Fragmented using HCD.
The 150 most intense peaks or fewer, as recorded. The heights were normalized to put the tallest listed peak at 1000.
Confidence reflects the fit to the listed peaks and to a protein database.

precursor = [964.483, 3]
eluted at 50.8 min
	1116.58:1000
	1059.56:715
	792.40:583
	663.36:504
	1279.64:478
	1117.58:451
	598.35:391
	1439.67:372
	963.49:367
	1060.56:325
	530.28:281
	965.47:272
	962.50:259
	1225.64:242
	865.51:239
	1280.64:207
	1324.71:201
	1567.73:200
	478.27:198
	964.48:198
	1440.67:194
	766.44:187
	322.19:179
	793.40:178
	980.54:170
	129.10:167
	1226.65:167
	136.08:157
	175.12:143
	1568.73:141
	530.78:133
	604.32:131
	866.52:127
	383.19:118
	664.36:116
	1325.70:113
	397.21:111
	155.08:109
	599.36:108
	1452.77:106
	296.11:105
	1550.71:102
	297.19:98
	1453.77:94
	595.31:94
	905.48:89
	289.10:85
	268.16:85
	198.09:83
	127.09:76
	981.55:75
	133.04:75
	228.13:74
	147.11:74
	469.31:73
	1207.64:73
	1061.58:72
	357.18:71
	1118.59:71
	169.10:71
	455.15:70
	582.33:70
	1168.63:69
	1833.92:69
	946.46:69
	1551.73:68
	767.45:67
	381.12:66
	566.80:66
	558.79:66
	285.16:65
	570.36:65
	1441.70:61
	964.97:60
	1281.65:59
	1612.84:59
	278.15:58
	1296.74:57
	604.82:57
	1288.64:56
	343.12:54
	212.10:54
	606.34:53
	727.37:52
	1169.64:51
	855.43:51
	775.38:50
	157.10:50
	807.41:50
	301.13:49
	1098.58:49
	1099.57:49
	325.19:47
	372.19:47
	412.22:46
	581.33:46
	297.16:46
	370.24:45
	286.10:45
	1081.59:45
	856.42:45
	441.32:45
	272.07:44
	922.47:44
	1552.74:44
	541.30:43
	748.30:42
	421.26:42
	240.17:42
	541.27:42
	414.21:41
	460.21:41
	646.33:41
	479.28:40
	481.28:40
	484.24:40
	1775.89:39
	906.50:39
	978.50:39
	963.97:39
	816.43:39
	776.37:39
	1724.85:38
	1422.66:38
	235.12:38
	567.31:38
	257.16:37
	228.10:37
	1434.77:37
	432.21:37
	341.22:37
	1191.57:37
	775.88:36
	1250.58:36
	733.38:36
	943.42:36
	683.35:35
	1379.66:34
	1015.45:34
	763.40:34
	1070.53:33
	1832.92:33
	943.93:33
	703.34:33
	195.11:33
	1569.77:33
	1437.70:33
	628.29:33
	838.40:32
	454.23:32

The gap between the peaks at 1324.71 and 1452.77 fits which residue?
Gap: 128.06 | Match: glutamine (Q) | Residue mass: 128.06

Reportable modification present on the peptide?
Yes. Reportable: carbamidomethylation on C15.

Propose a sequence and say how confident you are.
KLQVEPAVDTSGVQC[Carbamidomethyl]YGPGIEGQGVFR
How sure: 0.99
Runners-up: none close

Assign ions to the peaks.
y11 at 1116.58 | y10 at 1059.56 | y7 at 792.40 | y6 at 663.36 | y12 at 1279.64 | y11 13C at 1117.58 | b5 at 598.35 | y13 at 1439.67 | y10 13C at 1060.56 | y10^2 at 530.28 | y9 at 962.50 | b12 at 1225.64 | b8 at 865.51 | y12 13C at 1280.64 | b13 at 1324.71 | y14 at 1567.73 | y4 at 478.27 | p^3 at 964.48 | y13 13C at 1440.67 | b7 at 766.44 | y2 at 322.19 | y7 13C at 793.40 | b9 at 980.54 | int(GV-CO) at 129.10 | b12 13C at 1226.65 | imm. Y at 136.08 | y1 at 175.12 | y14 13C at 1568.73 | y10^2 13C at 530.78 | b12-H2O^2 at 604.32 | b8 13C at 866.52 | int(PAVD) at 383.19 | y6 13C at 664.36 | b13 13C at 1325.70 | int(VEPA) at 397.21 | int(GP) at 155.08 | b5 13C at 599.36 | b14 at 1452.77 | y14-NH3 at 1550.71 | b14 13C at 1453.77 | y8 at 905.48 | int(QC[Carbamidomethyl]) at 289.10 | int(PAV) at 268.16 | int(GP-CO) at 127.09 | imm. C(cam) at 133.04 | int(QV) at 228.13 | b4 at 469.31 | int(QVE) at 357.18 | int(PA) at 169.10 | b7 13C at 767.45 | int(C[Carbamidomethyl]YG) at 381.12 | y11^2 at 558.79 | int(GVQ) at 285.16 | a5 at 570.36 | y12 13C2 at 1281.65 | b12-H2O^2 13C at 604.82 | int(GPG) at 212.10 | y5 at 606.34 | y7-NH3 at 775.38 | int(GV) at 157.10 | int(GPGI) at 325.19 | int(SGVQ) at 372.19 | b5-NH3 at 581.33 | b3 at 370.24 | b10 at 1081.59 | a4 at 441.32 | b10^2 at 541.30 | y3 at 421.26 | y6-NH3 at 646.33 | y4 13C at 479.28 | int(PAVDT) at 484.24 | y7-NH3 13C at 776.37 | y13-NH3 at 1422.66 | int(LQV) at 341.22 | int(QVEP) at 454.23

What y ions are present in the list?
y1, y2, y3, y4, y5, y6, y7, y8, y9, y10, y11, y12, y13 and y14.